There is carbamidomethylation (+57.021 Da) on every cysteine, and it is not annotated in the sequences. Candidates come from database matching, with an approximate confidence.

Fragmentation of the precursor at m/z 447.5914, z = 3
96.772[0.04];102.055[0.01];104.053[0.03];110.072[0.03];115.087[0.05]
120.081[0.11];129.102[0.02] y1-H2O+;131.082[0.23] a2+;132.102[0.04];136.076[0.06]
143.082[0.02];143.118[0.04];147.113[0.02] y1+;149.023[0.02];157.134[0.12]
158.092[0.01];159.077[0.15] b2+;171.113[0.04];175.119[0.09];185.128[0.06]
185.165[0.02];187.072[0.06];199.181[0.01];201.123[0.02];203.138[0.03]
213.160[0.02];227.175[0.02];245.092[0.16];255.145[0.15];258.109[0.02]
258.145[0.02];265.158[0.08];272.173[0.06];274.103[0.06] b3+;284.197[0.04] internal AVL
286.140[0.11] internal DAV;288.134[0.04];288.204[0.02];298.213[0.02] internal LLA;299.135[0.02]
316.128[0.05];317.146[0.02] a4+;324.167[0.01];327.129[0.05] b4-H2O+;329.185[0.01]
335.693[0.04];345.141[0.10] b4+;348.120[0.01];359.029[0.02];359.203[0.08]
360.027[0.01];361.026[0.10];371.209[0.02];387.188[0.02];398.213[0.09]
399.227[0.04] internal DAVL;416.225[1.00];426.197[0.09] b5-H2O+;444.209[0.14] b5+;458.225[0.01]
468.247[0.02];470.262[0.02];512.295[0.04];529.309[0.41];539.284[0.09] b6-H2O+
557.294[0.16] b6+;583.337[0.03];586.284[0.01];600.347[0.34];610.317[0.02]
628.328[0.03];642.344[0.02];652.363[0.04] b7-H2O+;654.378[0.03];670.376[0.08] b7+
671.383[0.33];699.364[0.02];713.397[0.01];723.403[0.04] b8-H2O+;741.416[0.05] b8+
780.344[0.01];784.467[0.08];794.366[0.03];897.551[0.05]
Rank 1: ASDAVLLAAIGDPK
Assignment confidence: 0.90
Modified residues: none
Matched intensity: 26%
Backbone bonds with an ion: 8 of 13
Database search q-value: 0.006
Neutral mass: 1339.752 Da

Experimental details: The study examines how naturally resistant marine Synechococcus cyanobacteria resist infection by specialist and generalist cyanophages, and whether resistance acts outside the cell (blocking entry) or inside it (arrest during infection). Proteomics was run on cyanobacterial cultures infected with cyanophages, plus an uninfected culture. Conditions of this sample: organism: Synechococcus; treatment: cyanophage infection. Protease for the digest: trypsin. Acquisition: HCD on Q Exactive.